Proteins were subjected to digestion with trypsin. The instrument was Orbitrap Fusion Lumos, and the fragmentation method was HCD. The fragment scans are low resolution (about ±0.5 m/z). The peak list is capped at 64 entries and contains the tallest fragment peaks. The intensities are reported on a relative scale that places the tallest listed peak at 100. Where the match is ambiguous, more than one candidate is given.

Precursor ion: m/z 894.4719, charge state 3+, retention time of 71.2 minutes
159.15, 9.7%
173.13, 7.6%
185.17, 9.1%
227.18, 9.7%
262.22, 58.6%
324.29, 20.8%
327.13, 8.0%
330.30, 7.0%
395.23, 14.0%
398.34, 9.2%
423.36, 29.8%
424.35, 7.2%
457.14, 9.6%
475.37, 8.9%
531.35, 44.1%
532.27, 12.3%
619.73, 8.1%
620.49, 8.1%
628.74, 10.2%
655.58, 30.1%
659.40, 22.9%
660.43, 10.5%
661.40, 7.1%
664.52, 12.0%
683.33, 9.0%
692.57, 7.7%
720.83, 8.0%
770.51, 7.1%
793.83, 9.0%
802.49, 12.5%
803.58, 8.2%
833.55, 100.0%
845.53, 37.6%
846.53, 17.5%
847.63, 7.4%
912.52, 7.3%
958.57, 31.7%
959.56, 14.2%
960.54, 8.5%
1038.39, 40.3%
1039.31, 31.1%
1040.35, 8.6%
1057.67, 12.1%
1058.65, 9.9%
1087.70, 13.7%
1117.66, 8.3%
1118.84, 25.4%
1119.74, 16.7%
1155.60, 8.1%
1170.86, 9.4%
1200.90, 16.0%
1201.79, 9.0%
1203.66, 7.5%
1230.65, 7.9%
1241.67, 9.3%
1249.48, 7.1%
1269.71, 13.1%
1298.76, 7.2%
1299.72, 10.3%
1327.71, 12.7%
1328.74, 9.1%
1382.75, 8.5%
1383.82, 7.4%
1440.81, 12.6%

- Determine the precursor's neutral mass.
  Taking the proton mass 1.00728 off the m/z and then multiplying by 3 gives 2680.394 Da.

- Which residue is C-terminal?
  Arginine (R)

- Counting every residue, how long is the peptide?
  24 residues in total.

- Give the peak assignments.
  y2 +SR (262.22); y5 +PGD (531.35); y6 +K (659.40); y6^2 (330.30); y7 +W (845.53); y7^2 (423.36); y8 +L (958.57); y9 +V (1057.67); y10 +L (1170.86); y11 +A (1241.67); y14^2 +QDT (793.83); y18^2 (1038.39); y18^3 (692.57); y19^2 +V (1087.70); y21^2 +PE (1200.90); y22^2 +P (1249.48); y22^3 (833.55); b2 +LA (185.17); b13 (1440.81); imm W (159.15); y5 M+1 (532.27); y6 M+1 (660.43); y7 M+1 (846.53); y8 M+1 (959.56); y9 M+1 (1058.65)

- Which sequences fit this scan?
  LAPPEVPQTYQDTALVLWKPGDSR - 0.99